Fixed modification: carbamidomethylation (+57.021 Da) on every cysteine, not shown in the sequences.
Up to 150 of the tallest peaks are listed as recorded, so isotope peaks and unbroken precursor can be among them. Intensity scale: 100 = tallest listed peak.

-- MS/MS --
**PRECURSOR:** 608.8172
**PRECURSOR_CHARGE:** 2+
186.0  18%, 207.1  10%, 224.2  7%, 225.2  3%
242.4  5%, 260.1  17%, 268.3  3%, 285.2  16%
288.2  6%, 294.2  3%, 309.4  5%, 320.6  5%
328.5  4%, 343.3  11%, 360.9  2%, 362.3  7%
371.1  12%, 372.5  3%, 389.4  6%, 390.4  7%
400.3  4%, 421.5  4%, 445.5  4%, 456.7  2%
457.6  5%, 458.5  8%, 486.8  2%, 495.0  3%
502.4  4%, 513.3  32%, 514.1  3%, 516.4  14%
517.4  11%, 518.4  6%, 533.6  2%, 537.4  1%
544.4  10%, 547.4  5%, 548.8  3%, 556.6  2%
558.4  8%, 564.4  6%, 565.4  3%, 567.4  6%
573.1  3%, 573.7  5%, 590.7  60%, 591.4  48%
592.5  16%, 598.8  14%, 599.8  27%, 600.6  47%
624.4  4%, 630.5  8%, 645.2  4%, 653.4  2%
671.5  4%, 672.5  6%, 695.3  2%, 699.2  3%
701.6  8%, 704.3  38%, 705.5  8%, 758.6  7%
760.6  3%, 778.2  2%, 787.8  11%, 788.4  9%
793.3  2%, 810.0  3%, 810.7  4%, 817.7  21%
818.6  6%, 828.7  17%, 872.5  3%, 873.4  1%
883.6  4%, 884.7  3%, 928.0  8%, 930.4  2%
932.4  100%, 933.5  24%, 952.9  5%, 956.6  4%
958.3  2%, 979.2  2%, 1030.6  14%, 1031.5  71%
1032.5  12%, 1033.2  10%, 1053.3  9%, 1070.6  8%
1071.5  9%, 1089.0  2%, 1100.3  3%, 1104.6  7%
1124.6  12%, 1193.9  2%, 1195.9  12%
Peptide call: GQVDLWEQ[+0.9840]IK (prob. 98%)
Chemical formula: C55H85N13O18
Calculated mass: 1215.6136 Da
Precursor mass error: +5.2 ppm
Backbone bonds with an ion: 7 of 9
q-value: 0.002
Protein match: Uncharacterized protein (M408DRAFT_326783, A0A0C2XTB9)
Observed mass: 1215.620 Da
Residues whose order the peaks leave open: G1-Q2, D4-L5
Labelled peaks: 186.0 [b2+] | 260.1 [y2+] | 285.2 [b3+] | 371.1 [y3-H2O+] | 389.4 [y3+] | 513.3 [b5+] | 514.1 [b5+ isotope] | 516.4 [y8++] | 599.8 [parent-H2O++] | 699.2 [b6+] | 704.3 [y5+] | 705.5 [y5+ isotope] | 932.4 [y7+] | 933.5 [y7+ isotope] | 1031.5 [y8+] | 1032.5 [y8+ isotope] | 1070.6 [b9+]

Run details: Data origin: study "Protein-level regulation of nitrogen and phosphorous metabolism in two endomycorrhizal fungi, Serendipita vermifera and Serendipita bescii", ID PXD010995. Derived from Serendipita vermifera MAFF 305830. Recorded for this sample: method: 2D LC-MS/MS, LTQ Orbitrap. Enzyme: trypsin. MS2 resolution: low (0.5 m/z tolerance).